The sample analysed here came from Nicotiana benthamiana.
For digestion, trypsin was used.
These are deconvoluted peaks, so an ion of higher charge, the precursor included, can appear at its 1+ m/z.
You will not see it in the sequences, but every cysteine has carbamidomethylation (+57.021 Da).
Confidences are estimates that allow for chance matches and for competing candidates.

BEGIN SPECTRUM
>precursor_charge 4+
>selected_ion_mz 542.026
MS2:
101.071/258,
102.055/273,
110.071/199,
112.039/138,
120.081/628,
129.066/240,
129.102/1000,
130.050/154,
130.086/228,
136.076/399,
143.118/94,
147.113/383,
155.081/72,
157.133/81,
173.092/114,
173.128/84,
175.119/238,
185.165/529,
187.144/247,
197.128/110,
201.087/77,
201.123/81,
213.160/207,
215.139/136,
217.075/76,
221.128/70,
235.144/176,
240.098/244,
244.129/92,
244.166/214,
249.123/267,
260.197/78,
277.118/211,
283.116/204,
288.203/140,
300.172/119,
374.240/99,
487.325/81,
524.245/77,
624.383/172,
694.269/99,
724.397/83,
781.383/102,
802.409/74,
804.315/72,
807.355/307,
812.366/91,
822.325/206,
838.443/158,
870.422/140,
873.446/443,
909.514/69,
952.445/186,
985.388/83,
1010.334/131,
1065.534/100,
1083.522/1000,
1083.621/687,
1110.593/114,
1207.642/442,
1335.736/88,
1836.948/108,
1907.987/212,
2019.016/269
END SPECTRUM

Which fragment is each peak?
147.113 y1 +K
260.197 y2 +L
374.240 y3 +N
487.325 y4 +I
244.166 y4^2
624.383 y5 +H
1110.593 y10
1207.642 y11 +P
1335.736 y12 +K
1836.948 y16
1907.987 y17 +A
130.050 b1 +(+42.01)-S
129.102 y1-H2O
130.086 y1-NH3
240.098 b2-H2O
102.055 a1
101.071 imm(Q)
110.071 imm(H)

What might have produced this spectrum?
(+42.01)-SQAEEDKKPSGDQVHINLK (99%)

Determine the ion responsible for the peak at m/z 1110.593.
At m/z 1110.593 the ion is y10, which denotes the last 10 residues (SGDQVHINLK), charge 1+.

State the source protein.
Small ubiquitin-related modifier (LOC104244828, A0A1U7Y3C7, Nicotiana sylvestris), residues 2 to 20.